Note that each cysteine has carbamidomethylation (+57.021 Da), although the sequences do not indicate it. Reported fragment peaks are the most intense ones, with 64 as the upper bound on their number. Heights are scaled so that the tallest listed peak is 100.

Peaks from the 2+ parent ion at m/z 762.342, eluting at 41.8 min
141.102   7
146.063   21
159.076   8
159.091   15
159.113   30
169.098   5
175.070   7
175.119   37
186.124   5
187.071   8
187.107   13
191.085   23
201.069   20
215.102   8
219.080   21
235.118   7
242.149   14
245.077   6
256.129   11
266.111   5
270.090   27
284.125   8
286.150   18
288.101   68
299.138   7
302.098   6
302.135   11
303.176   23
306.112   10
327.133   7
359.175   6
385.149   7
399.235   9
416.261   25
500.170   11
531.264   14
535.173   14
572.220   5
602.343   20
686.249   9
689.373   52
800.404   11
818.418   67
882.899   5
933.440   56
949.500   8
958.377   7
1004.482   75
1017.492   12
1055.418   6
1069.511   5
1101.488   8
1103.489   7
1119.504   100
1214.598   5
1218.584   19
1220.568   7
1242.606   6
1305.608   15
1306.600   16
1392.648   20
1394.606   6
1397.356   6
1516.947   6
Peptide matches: {"MSSVDADESWIQR": 0.99}
Molecular formula: C63H98N18O24S
Cleavages seen: 12 of 12
Species: Madurella mycetomatis
Neutral mass: 1522.669 Da
Fragment assignments: 175.119 y1 +R, 303.176 y2 +Q, 416.261 y3 +I, 602.343 y4 +W, 689.373 y5 +S, 818.418 y6 +E, 933.440 y7 +D, 1004.482 y8 +A, 1119.504 y9 +D, 1218.584 y10 +V, 1305.608 y11 +S, 1392.648 y12 +S, 219.080 b2 +MS, 306.112 b3 +S, 286.150 y2-NH3, 399.235 y3-NH3, 800.404 y6-H2O, 1101.488 y9-H2O, 201.069 b2-H2O, 288.101 b3-H2O, 191.085 a2, 159.076 internal DA-CO, 159.113 internal SV-CO, 169.098 internal SV-H2O, 175.070 internal SS, 187.071 internal DA, 187.107 internal SV, 215.102 internal VD, 242.149 internal IQ, 245.077 internal DE, 284.125 internal SVD-H2O, 302.098 internal DAD, 302.135 internal SVD, 159.091 Imm-W, 1306.600 y11 13C

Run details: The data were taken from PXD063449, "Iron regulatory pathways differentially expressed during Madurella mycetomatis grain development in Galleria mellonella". The sample was taken from Madurella mycetomatis. Recorded for this sample: strain: MM55; material: mycelia; treatment: iron limitation; time: 7 days; medium: iron-deplete yeast nitrogen base with glucose and glutamine, pH 6.5; extract: SDS lysate, FASP tryptic digest. Proteins were proteolysed with trypsin. MS instrument: Q Exactive | fragmentation: HCD.